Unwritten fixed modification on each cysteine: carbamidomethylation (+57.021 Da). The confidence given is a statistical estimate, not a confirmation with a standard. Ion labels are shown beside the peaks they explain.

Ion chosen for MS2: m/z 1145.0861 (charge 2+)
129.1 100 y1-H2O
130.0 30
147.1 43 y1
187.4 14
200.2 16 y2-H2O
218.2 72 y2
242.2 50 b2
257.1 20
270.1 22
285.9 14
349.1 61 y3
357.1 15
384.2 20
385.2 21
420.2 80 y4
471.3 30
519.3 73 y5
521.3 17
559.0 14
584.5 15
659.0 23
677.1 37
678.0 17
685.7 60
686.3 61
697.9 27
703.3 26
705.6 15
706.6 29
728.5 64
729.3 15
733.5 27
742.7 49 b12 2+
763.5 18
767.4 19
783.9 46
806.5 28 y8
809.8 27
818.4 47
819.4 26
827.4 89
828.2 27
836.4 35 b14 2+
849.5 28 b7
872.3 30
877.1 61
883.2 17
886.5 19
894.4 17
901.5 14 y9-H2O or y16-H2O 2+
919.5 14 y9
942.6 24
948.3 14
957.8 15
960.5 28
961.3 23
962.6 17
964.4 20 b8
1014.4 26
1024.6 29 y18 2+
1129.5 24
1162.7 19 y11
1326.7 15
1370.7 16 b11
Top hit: IKVENQHDYQDITSVVAMAK 0.99
PTMs: none
Elemental formula: C99H161N27O33S
Calculated monoisotopic mass: 2288.1471 Da
Precursor error: +4.6 ppm
Explained intensity: 37%
Backbone bonds with an ion: 12 of 19
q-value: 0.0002
Protein's organism: Rattus norvegicus
Measured neutral mass: 2288.158 Da
Order taken from the database: I1-K2, V3-H7, Q10-D11, T13-S14

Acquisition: The specimen is from Rattus norvegicus. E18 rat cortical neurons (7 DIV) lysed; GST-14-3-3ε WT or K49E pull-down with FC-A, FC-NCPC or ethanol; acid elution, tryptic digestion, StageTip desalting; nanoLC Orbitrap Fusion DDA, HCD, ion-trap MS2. Proteolysis was carried out with trypsin. Data acquired on Orbitrap Fusion. MS2 resolution: low (0.5 m/z tolerance).